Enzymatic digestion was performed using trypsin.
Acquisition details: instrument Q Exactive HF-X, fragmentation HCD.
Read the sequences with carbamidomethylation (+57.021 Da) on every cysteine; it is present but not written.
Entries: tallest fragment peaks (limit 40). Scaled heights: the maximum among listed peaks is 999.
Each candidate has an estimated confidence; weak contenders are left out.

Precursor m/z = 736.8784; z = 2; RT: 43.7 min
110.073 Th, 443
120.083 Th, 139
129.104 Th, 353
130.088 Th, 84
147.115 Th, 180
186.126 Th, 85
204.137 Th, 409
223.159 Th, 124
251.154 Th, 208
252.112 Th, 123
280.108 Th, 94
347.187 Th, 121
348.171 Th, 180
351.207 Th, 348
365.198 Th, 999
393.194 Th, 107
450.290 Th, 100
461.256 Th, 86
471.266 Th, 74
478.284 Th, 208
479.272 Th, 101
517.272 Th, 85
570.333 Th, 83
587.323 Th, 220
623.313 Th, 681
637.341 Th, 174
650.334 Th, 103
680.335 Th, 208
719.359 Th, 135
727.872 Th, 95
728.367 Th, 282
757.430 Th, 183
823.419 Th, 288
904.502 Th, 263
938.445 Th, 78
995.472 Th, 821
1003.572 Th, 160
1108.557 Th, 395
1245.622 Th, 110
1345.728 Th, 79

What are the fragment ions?
110.073	H immonium
120.083	F immonium
129.104	y1-H2O
130.088	y1-NH3
147.115	y1
186.126	y2-H2O
204.137	y2
223.159	HL-CO internal
251.154	HL internal
252.112	NH internal
347.187	b3-H2O
348.171	b3-NH3
351.207	y3
365.198	b3
450.290	a4
461.256	b4-NH3
478.284	b4
479.272	y4
623.313	y11++
637.341	y6
650.334	b6
680.335	y12++
727.872	precursor-H2O++
728.367	precursor-NH3++
823.419	y7
938.445	y8
995.472	y9
1108.557	y10
1245.622	y11

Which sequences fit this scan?
INHLGDWGTQFGK (prob. 99%)
Probable second peptide in the scan: KNDIVFGIGPAGTGK (2+, m/z 737.42): b5 570.333, y7 587.323, y9 757.430, y10 904.502, y11 1003.572, y14 1345.728